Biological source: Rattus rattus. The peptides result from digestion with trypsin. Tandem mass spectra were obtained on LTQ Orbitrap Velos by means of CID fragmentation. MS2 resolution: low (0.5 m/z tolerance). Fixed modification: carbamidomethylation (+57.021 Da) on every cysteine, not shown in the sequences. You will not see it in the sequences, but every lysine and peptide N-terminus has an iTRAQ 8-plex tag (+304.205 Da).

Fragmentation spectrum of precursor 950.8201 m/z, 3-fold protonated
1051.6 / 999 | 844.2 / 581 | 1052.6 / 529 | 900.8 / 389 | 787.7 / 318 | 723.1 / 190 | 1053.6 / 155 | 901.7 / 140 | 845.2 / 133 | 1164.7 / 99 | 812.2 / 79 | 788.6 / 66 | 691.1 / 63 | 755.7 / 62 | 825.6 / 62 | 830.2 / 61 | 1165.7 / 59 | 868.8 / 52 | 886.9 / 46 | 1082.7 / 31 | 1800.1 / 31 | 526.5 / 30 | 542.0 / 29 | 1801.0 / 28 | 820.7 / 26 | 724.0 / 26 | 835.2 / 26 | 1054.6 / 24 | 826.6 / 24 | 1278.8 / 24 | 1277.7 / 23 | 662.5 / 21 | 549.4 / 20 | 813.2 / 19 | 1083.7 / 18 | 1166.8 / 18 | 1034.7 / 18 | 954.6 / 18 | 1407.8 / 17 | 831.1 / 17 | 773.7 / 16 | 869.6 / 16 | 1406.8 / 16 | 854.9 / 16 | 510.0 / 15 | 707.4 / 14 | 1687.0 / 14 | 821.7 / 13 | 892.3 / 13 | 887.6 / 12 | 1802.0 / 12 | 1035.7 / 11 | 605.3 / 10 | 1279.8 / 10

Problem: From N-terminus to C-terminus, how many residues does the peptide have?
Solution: The peptide is 20 residues long.

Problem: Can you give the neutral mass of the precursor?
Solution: Multiplying (m/z − 1.00728) by 3 gives a neutral mass of 2849.438 Da.

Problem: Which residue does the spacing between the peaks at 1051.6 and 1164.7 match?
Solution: The distance between the peaks is 113.1, which fits the residue mass of leucine or isoleucine (L/I), 113.1.

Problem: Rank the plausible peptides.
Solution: RVFIM[+15.9949]DSCDELIPEYLNFIR
Certainty: firm, 99%

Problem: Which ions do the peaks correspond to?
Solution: 526.5 = y8++; 542.0 = b6++; 662.5 = y5+; 723.1 = b9++; 787.7 = b10++; 820.7 = b4+; 821.7 = b4+ iso1; 825.6 = y6+; 826.6 = y6+ iso1; 835.2 = b11-H2O++; 844.2 = b11++; 900.8 = b12++; 1051.6 = y8+; 1052.6 = y8+ iso1; 1082.7 = b6+; 1083.7 = b6+ iso1; 1164.7 = y9+; 1165.7 = y9+ iso1; 1277.7 = y10+; 1687.0 = b11+; 1800.1 = b12+; 1801.0 = b12+ iso1

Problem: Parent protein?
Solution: Heat shock protein HSP 90-beta (Hsp90ab1, P34058, Rattus norvegicus), residues 359 to 378.

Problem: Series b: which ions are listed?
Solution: b4, b6, b9, b10, b11 and b12.

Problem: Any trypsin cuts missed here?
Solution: 1 skipped, after R1.